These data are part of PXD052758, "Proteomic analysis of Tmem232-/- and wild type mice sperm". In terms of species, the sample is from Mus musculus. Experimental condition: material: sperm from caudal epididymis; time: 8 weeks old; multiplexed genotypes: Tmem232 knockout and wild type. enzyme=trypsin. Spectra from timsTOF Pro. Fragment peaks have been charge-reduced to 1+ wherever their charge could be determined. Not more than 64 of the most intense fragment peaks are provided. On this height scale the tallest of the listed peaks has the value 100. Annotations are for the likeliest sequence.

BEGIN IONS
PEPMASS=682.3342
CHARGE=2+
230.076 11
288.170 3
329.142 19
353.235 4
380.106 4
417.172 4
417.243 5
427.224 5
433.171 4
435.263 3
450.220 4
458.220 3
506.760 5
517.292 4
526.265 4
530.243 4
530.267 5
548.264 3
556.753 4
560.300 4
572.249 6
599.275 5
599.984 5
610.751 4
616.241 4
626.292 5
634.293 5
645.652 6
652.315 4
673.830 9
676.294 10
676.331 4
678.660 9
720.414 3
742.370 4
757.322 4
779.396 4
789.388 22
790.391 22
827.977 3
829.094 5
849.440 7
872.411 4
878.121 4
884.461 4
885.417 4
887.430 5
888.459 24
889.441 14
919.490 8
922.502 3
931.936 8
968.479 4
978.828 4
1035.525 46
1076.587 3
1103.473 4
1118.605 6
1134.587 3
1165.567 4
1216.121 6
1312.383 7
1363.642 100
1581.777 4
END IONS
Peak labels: 676.294 [y5]; 789.388 [y6]; 888.459 [y7]; 1035.525 [y8]; 1134.587 [y9]; 230.076 [b2]; 329.142 [b3]; 530.243 [y4-NH3]; 673.830 [parent-NH3++]; 790.391 [y6 M+1]
Rank 1: NDVFVIEEWGR (0.99)
Modified residues: none | Elemental formula: C62H90N16O19 | Mass error: -2.2 ppm | Matched intensity: 33% | Source protein: Peroxiredoxin-5, mitochondrial (Prdx5, P99029) | Position in protein: 125-135 | Measured neutral mass: 1362.654 Da | Peptide ends: one end was not made by the enzyme | Order not fixed by the main ion series: N1-D2, E7-R11